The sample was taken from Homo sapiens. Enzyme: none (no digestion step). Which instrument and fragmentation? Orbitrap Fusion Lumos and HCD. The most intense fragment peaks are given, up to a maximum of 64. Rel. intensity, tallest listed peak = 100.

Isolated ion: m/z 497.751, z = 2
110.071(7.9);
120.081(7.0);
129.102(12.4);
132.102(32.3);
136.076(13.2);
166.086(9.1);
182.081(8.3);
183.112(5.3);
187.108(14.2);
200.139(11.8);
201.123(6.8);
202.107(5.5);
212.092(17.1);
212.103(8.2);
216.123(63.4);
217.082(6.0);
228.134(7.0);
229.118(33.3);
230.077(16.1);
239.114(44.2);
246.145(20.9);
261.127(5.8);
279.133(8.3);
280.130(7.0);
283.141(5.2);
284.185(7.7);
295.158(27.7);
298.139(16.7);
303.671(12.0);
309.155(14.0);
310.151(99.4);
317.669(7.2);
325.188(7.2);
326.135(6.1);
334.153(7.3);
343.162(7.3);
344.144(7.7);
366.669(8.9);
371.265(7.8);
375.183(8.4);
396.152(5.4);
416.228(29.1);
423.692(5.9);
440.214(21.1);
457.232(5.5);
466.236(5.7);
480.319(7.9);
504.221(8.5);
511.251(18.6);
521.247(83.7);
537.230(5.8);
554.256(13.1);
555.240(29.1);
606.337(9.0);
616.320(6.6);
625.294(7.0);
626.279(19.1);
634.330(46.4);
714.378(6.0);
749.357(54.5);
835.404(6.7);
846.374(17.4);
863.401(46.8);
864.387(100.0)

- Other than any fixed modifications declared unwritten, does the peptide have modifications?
  No modifications to list.

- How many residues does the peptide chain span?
  The peptide is 9 residues long.

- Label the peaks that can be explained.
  {"y1 +I": 132.102, "y2 +N": 246.145, "b2 +TH": 239.114, "b3 +A": 310.151, "b5 +PN": 521.247, "b5 2+": 261.127, "b6 +L": 634.330, "b6 2+": 317.669, "b7 +D": 749.357, "b7 2+": 375.183, "b8 +N": 863.401, "y2-H2O": 228.134, "y2-NH3": 229.118, "y3-H2O": 343.162, "y3-NH3": 344.144, "y4-NH3": 457.232, "b5-NH3": 504.221, "b6-H2O": 616.320, "b6-NH3 2+": 309.155, "b7-NH3 2+": 366.669, "b8-NH3": 846.374, "b8-NH3 2+": 423.692, "a6": 606.337, "a8": 835.404, "int. PN": 212.103, "int. DN": 230.077, "int. APN": 283.141, "int. PNL": 325.188, "int. PNLD": 440.214, "int. PNLDN": 554.256, "imm(H)": 110.071}

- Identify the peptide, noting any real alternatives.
  - THAPNLDNI (99%)